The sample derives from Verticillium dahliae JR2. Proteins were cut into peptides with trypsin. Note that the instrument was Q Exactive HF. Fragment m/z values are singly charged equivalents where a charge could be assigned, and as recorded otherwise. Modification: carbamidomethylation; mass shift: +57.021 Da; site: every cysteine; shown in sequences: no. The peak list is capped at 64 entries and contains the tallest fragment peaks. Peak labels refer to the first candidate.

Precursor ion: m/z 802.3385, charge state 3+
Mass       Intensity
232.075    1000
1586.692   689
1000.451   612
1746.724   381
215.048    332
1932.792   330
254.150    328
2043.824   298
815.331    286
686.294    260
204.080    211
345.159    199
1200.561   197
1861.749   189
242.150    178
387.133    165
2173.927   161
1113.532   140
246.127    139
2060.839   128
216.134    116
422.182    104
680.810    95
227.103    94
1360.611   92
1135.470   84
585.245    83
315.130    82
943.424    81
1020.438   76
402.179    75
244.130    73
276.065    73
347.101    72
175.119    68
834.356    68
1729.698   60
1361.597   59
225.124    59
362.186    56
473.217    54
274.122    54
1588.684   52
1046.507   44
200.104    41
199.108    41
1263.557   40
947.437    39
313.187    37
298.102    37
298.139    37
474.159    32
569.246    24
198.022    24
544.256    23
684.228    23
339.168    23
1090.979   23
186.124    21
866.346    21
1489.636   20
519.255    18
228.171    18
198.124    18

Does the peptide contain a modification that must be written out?
No, nothing to report.

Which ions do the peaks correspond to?
y1 +R (175.119), y3 +CS (422.182), y4 +Y (585.245), y5 +T (686.294), y6 +E (815.331), y7 +K (943.424), y8 +G (1000.451), y9 +I (1113.532), y10 +S (1200.561), y11 +C (1360.611), y11²⁺ (680.810), y12 +E (1489.636), y13 +P (1586.692), y14 +C (1746.724), y15 +D (1861.749), y16 +A (1932.792), y17 +Q (2060.839), y18 +L (2173.927), b2 +AC (232.075), b3 +L (345.159), b4 +Q (473.217), b5 +A (544.256), y14-NH3 (1729.698), y17-NH3 (2043.824), a2 (204.080), GK internal (186.124), PE-CO internal (199.108), QA internal (200.104), PE internal (227.103), LQ internal (242.150), CL-CO internal (246.127), CL internal (274.122), DC internal (276.065), LQA internal (313.187), QAD internal (315.130), ADC internal (347.101), CPE internal (387.133), CLQ internal (402.179)

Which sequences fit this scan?
ACLQADCPECSIGKETYCSR (confidence 0.99)

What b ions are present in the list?
b2, b3, b4 and b5.